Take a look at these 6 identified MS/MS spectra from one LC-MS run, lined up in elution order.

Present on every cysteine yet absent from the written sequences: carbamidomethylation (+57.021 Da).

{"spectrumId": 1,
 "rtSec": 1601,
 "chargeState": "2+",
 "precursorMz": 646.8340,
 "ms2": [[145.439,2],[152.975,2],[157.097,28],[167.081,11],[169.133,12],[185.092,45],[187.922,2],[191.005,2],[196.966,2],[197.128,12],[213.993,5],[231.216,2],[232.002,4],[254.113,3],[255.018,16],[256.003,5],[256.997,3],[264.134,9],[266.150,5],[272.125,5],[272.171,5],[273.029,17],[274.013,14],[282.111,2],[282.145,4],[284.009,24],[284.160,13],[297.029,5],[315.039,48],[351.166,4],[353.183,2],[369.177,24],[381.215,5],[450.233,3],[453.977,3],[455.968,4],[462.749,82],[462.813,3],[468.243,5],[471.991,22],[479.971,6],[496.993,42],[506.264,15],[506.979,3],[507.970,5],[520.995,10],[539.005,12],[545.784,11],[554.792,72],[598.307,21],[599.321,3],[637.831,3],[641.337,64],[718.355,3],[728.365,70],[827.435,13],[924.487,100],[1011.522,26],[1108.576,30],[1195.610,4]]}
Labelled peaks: 157.097 (a2) | 167.081 (b2-H2O) | 169.133 (int PV-CO) | 185.092 (b2) | 197.128 (int PV) | 254.113 (int SPS-H2O) | 264.134 (b3-H2O) | 266.150 (int SPV-H2O) | 272.125 (int SPS) | 272.171 (y2) | 282.145 (b3) | 284.160 (int SPV) | 351.166 (b4-H2O) | 369.177 (b4) | 381.215 (int PSPV) | 462.749 (y9^2) | 468.243 (int PSPVS) | 506.264 (y10^2) | 545.784 (y11-H2O^2) | 554.792 (y11^2) | 598.307 (y12^2) | 637.831 (prec-H2O^2) | 641.337 (y6) | 728.365 (y7) | 827.435 (y8) | 924.487 (y9) | 1011.522 (y10) | 1108.576 (y11) | 1195.610 (y12)
Candidates, best first:
1. PSPSPVSPASNPR (confidence 0.99)
PTMs: none; Precursor mass error: +1.1 ppm; Protein: Ataxin-7-like protein 1 (ATXN7L1, Q9ULK2); Location: 128-140

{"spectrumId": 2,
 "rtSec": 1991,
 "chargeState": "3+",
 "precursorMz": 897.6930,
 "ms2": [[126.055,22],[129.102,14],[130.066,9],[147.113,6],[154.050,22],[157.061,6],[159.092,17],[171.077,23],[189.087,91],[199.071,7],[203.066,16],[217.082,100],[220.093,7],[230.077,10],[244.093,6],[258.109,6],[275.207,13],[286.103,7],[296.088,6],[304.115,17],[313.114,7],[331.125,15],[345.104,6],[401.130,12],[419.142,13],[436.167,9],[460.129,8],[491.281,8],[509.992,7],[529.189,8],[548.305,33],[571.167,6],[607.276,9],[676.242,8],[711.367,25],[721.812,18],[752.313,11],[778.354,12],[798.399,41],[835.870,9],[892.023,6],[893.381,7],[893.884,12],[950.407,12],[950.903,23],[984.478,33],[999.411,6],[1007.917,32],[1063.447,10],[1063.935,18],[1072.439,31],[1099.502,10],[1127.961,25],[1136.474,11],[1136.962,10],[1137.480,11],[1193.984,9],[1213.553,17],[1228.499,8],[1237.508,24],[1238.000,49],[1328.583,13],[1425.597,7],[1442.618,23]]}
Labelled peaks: 129.102 (y1-H2O) | 147.113 (y1) | 159.092 (immonium W) | 189.087 (a2) | 199.071 (b2-H2O) | 203.066 (int SD) | 217.082 (b2) | 230.077 (int DN) | 244.093 (int DQ) | 258.109 (int QE) | 275.207 (y2) | 286.103 (b3-H2O) | 304.115 (b3) | 313.114 (int SDQ-H2O) | 331.125 (int SDQ) | 345.104 (int DND) | 401.130 (b4-H2O) | 419.142 (b4) | 460.129 (int DNDD) | 491.281 (y4) | 529.189 (b5-H2O) | 548.305 (y5) | 607.276 (y10^2) | 676.242 (b6) | 711.367 (y6) | 721.812 (y12^2) | 778.354 (y13^2) | 798.399 (y7) | 835.870 (y14^2) | 893.381 (y15^2) | 893.884 (y15^2 isotope) | 950.407 (y16^2) | 950.903 (y16^2 isotope) | 984.478 (y8) | 999.411 (y17-NH3^2) | 1007.917 (y17^2) | 1063.935 (y18-NH3^2) | 1072.439 (y18^2) | 1099.502 (y9) | 1127.961 (y19-NH3^2) | 1136.474 (y19^2) | 1193.984 (y20^2) | 1213.553 (y10) | 1228.499 (y21-H2O^2) | 1237.508 (y21^2) | 1238.000 (y21^2 isotope) | 1328.583 (y11) | 1425.597 (y12-NH3) | 1442.618 (y12)
Candidates, best first:
1. SESDQEDNDDINDNDWSYGSEKK isolated at M+1 (confidence 0.90)
PTMs: none; Protein: Ataxin-7-like protein 3 (ATXN7L3, Q14CW9); Location: 129-151

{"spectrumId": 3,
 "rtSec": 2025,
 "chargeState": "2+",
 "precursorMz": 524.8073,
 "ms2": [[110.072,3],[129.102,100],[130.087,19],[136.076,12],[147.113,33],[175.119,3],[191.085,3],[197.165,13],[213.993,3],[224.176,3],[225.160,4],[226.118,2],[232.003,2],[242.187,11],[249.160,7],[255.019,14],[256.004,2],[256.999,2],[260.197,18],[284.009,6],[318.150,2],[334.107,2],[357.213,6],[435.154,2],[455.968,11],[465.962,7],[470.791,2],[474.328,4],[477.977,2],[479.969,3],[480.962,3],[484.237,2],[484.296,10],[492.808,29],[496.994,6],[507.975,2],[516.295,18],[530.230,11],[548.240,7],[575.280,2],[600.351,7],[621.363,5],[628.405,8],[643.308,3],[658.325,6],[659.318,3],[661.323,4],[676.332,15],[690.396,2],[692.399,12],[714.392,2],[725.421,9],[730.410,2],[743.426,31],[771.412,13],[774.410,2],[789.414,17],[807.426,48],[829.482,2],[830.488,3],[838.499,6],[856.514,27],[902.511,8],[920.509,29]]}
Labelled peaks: 129.102 (y1-H2O) | 130.087 (y1-NH3) | 147.113 (y1) | 224.176 (b2-H2O) | 225.160 (b2-NH3) | 242.187 (b2) | 260.197 (y2) | 334.107 (int DAM[Oxidation]) | 357.213 (b3) | 435.154 (int DAM[Oxidation]T) | 474.328 (y4) | 492.808 (prec-CH4SO^2) | 516.295 (prec-NH3^2) | 575.280 (b5) | 621.363 (y5) | 628.405 (y6-CH4SO) | 658.325 (b6-H2O) | 676.332 (b6) | 692.399 (y6) | 725.421 (b7-CH4SO) | 743.426 (y7-CH4SO) | 771.412 (b7-H2O) | 789.414 (b7) | 807.426 (y7) | 838.499 (b8-CH4SO) | 856.514 (y8-CH4SO) | 902.511 (b8) | 920.509 (y8)
Candidates, best first:
1. KLDAM[Oxidation]TLIK (confidence 0.99)
PTMs: oxidation on M5; Precursor mass error: +0.2 ppm; Protein: Ataxin-7-like protein 2 (ATXN7L2, Q5T6C5); Location: 55-63

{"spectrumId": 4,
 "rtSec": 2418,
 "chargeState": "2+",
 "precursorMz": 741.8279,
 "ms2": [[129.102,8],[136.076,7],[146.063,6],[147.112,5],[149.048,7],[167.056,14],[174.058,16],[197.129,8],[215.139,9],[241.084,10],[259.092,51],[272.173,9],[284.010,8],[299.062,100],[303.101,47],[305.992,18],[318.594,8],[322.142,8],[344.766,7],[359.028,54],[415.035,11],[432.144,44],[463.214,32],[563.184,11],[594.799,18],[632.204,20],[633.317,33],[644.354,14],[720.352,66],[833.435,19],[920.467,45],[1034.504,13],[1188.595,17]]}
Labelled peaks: 129.102 (y1-H2O) | 146.063 (a1) | 147.112 (y1) | 174.058 (b1) | 241.084 (int EE-H2O) | 259.092 (int EE) | 303.101 (b2) | 432.144 (b3) | 463.214 (y4) | 563.184 (b4) | 632.204 (b5-H2O) | 633.317 (y6) | 720.352 (y7) | 833.435 (y8) | 920.467 (y9)
Candidates, best first:
1. [Acetyl]-MEEMSLSGLDNSK (confidence 0.99)
PTMs: acetylation on the N-terminus; Precursor mass error: +2.3 ppm; Protein: Ataxin-7-like protein 3 (ATXN7L3, Q14CW9); Location: 3-15

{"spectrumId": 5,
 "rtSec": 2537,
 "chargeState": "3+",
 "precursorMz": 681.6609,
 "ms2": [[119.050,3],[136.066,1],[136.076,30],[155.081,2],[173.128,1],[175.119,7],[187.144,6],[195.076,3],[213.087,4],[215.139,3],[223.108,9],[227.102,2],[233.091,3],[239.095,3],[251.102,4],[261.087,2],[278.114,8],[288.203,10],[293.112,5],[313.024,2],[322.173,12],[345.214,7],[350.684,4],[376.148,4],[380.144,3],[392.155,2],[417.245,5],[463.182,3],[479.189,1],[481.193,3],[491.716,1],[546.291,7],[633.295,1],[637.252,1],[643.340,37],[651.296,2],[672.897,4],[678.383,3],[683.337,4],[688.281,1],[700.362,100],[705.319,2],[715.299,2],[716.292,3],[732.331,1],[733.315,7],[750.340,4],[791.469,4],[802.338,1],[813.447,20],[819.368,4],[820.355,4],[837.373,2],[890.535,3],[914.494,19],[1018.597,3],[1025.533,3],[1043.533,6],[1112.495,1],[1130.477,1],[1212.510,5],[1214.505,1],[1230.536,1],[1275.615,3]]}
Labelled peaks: 136.076 (immonium Y) | 155.081 (int GP) | 175.119 (y1) | 187.144 (int TL-CO) | 215.139 (int TL) | 223.108 (int SY-CO) | 227.102 (int PE) | 233.091 (int SY-H2O) | 251.102 (int SY) | 261.087 (b2-NH3) | 278.114 (b2) | 288.203 (y2) | 293.112 (int YE) | 322.173 (y5^2) | 350.684 (y6^2) | 380.144 (int SYE) | 392.155 (b3) | 417.245 (y3) | 479.189 (b4) | 481.193 (int SYET) | 546.291 (y4) | 637.252 (b6) | 643.340 (y5) | 683.337 (y6-NH3) | 700.362 (y6) | 732.331 (b7-H2O) | 733.315 (b7-NH3) | 750.340 (b7) | 813.447 (y7) | 819.368 (b8-H2O) | 837.373 (b8) | 914.494 (y8) | 1025.533 (y9-H2O) | 1043.533 (y9) | 1212.510 (b11-H2O) | 1230.536 (b11) | 1275.615 (y11-H2O)
Candidates, best first:
1. YNNSTGISYETLGPEELR (confidence 0.99)
PTMs: none; Precursor mass error: +0.8 ppm; Protein: Ataxin-7-like protein 3 (ATXN7L3, Q14CW9); Location: 185-202

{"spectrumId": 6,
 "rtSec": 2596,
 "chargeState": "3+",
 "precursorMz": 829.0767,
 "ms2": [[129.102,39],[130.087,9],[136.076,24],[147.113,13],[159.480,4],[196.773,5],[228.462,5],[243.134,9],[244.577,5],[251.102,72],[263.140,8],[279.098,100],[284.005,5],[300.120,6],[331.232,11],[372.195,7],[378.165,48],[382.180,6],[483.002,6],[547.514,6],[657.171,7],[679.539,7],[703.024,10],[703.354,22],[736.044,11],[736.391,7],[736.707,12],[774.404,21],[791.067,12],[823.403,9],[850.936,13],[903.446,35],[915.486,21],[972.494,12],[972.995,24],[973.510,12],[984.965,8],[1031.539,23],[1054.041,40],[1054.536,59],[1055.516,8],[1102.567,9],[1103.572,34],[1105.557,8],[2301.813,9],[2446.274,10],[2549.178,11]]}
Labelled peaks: 129.102 (y1-H2O) | 130.087 (y1-NH3) | 136.076 (immonium Y) | 147.113 (y1) | 243.134 (int IE) | 251.102 (a2) | 263.140 (int YV) | 279.098 (b2) | 331.232 (y3) | 378.165 (b3) | 703.024 (y18^3) | 703.354 (y18^3 isotope) | 736.044 (y19^3) | 774.404 (y7) | 850.936 (y15^2) | 903.446 (y8) | 972.494 (y17^2) | 972.995 (y17^2 isotope) | 1031.539 (y9) | 1054.041 (y18^2) | 1054.536 (y18^2 isotope) | 1102.567 (y10) | 1103.572 (y19^2)
Candidates, best first:
1. DYVYDKDIEQIAKEEQGEALK isolated at M+1 (confidence 0.90)
PTMs: none; Protein: Ubiquitin carboxyl-terminal hydrolase 27 (USP27X, A6NNY8); Location: 4-24

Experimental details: This one is from Homo sapiens. The protease used was trypsin. Fragmentation = HCD.